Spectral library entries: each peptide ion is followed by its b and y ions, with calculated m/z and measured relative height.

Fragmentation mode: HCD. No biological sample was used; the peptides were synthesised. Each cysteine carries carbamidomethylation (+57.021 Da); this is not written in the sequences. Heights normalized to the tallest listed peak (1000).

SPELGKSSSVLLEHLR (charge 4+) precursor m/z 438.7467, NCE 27
175.119=139 y1,185.092=475 b2,213.135=252 y3++,277.656=105 y4++,288.203=239 y2,306.671=96 b6++
314.135=271 b3,334.198=236 y5++,350.187=82 b7++,390.740=474 y6++,423.582=59 y11+++,425.262=634 y3
427.219=86 b4,440.274=180 y7++,442.589=396 y12+++,480.284=694 y13+++,483.790=321 y8++,486.753=34 b10++
523.298=783 y14+++,527.306=236 y9++,543.295=84 b11++,554.305=1000 y4,555.649=896 y15+++,570.822=489 y10++
612.335=67 b6,634.870=76 y11++,663.380=321 y12++,667.389=901 y5,719.922=172 y13++,780.473=457 y6
784.444=61 y14++,873.431=22 b9,879.541=37 y7,966.573=26 y8,972.500=83 b10

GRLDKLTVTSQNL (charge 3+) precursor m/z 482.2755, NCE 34
132.102=1000 y1,214.130=69 b2,246.145=226 y2,342.214=348 b6++,374.203=162 y3,392.737=268 b7++
442.241=461 b4,492.795=213 b9++,536.311=381 b10++,570.336=384 b5,600.341=219 b11++,657.362=268 b12++
683.420=363 b6,784.468=199 b7,883.536=246 b8

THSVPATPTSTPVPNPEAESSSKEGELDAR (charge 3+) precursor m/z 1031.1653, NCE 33
175.119=325 y1,239.114=1000 b2,246.156=931 y2,326.146=646 b3,425.214=327 b4,474.267=96 y4
660.331=343 y6,689.826=91 y13++,694.352=163 b7,789.374=144 y7,802.874=612 y15++,908.421=509 y17++
917.469=105 y8,1004.501=122 y9,1080.532=94 b11,1178.565=319 y11,1199.572=252 y23++,1276.653=119 b13
1334.141=104 y26++,1378.645=327 y13,1604.740=413 y15,1815.836=452 y17

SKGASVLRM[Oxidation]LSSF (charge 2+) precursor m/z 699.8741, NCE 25
166.086=207 y1,216.134=802 b2,253.118=219 y2,273.156=59 b3,340.150=89 y3,344.193=204 b4
431.225=63 b5,453.234=68 y4,473.761=62 b9++,530.293=707 b6,530.303=707 b10++,573.819=858 b11++
600.270=66 y5,617.335=672 b12++,643.377=125 b7,656.358=186 y12++,756.371=193 y6,799.478=97 b8
869.455=283 y7,946.514=34 b9,968.523=162 y8,1055.555=379 y9,1059.598=154 b10,1126.593=113 y10
1146.630=86 b11,1183.614=1000 y11

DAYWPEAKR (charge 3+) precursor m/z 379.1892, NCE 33
175.119=463 y1,187.071=86 b2,187.629=22 y3++,300.677=267 y5++,303.214=65 y2,374.251=214 y3
393.716=22 y6++,503.294=213 y4,600.346=1000 y5,786.426=38 y6

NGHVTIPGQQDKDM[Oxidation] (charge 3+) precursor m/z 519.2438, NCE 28
166.053=257 y1,281.080=61 y2,309.131=75 b3,326.634=32 y5++,360.195=36 b7++,388.706=23 b8++
390.663=28 y6++,408.199=114 b4,409.175=45 y3,452.735=28 b9++,467.700=1000 y8++,509.247=264 b5
524.202=239 y4,622.331=538 b6,638.326=18 b12++,652.261=296 y5,776.405=79 b8,780.319=60 y6
837.341=158 y7,904.464=29 b9,934.393=88 y8

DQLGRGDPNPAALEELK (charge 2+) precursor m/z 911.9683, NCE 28
147.113=181 y1,244.093=105 b2,260.197=329 y2,357.177=18 b3,389.239=128 y3,477.225=40 b9++
518.282=190 y4,525.752=105 b10++,561.270=238 b11++,570.299=49 b5,596.789=484 b12++,627.321=91 b6
627.322=91 y12++,631.366=165 y5,653.331=169 b13++,702.403=133 y6,705.373=9 y13++,717.852=117 b14++
733.884=19 y14++,742.348=1000 b7,773.440=21 y7,782.374=74 b15++,790.426=31 y15++,838.916=28 b16++
839.401=33 b8,854.455=372 y16++,870.493=181 y8,953.444=399 b9,984.536=11 y9,1050.496=11 b10
1081.589=525 y10,1121.533=140 b11,1192.571=242 b12,1196.616=10 y11,1253.637=27 y12,1305.655=137 b13
1434.697=135 b14,1466.760=12 y14,1563.740=183 b15,1676.824=78 b16

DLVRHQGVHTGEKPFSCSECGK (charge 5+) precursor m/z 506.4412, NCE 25
147.113=162 y1,204.134=236 y2,229.118=674 b2,311.177=474 b5++,348.190=288 b9+++,364.165=400 y3
370.639=148 y6++,375.206=247 b6++,381.872=227 b10+++,414.155=187 y7++,453.251=145 b8++,493.208=405 y4
496.215=787 y13+++,521.781=1000 b9++,541.901=246 y14+++,580.240=878 y5,593.931=407 y16+++,621.347=187 b5
636.617=289 y17+++,679.330=178 b18+++,682.304=251 y18+++,693.295=499 y12++,722.345=196 b19+++,740.270=255 y6
743.819=448 y13++,827.302=202 y7

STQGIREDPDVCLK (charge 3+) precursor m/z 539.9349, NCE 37
147.113=526 y1,189.087=432 b2,260.197=390 y2,366.191=188 y6++,420.228=589 y3,519.296=698 y4
566.277=65 y9++,622.819=170 y10++,634.323=239 y5,651.330=970 y11++,715.359=820 y12++,731.376=1000 y6
765.883=76 y13++,846.403=55 y7,887.422=44 b8

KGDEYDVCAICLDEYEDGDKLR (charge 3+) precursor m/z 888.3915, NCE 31
175.119=221 y1,186.124=27 b2,288.203=120 y2,294.677=94 y5++,301.151=81 b3,352.190=47 y6++
354.645=16 b6++,416.298=517 y3,416.712=54 y7++,430.193=71 b4,484.195=108 b8++,498.243=191 y8++
519.714=122 b9++,531.325=49 y4,562.765=108 y9++,576.255=62 b10++,588.346=812 y5,593.257=138 b5
620.278=114 y10++,656.271=25 b11++,676.820=77 y11++,703.373=495 y6,708.284=362 b6,756.835=180 y12++
770.326=22 b13++,807.352=540 b7,813.377=56 y13++,832.416=619 y7,848.896=35 y14++,928.911=40 y15++
967.383=346 b8,978.445=55 y16++,995.479=617 y8,1035.959=22 y17++,1038.414=1000 b17++,1038.420=1000 b9
1117.491=13 y18++,1124.522=458 y9,1151.504=704 b10,1239.549=757 y10,1268.036=23 y21++,1311.534=154 b11
1352.633=399 y11,1424.618=52 b12,1512.663=420 y12,1539.645=42 b13,1625.748=44 y13,1668.688=46 b14
1696.785=19 y14

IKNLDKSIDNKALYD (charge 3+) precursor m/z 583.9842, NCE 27
134.045=113 y1,242.186=229 b2,297.108=287 y2,356.229=66 b3,356.721=19 b6++,400.237=37 b7++
410.192=28 y3,456.779=72 b8++,469.313=17 b4,481.229=14 y4,514.293=83 b9++,519.759=5 y9++
571.314=18 b10++,583.806=179 y10++,609.324=24 y5,635.362=34 b11++,641.320=87 y11++,670.880=140 b12++
697.862=121 y12++,712.435=38 b6,723.367=90 y6,727.422=194 b13++,754.883=1000 y13++,799.467=25 b7
808.954=77 b14++,818.931=177 y14++,838.394=109 y7,912.551=6 b8,951.478=28 y8,1038.510=42 y9
1166.605=6 y10,1281.632=8 y11

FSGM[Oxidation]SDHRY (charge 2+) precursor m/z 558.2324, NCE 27
182.081=161 y1,235.108=317 b2,338.182=242 y2,412.671=166 y6++,439.165=162 b4,441.182=825 y7++
467.695=283 b8++,475.241=1000 y3,484.698=750 y8++,590.268=382 y4,641.224=160 b6,677.300=594 y5
881.357=643 y7,968.389=353 y8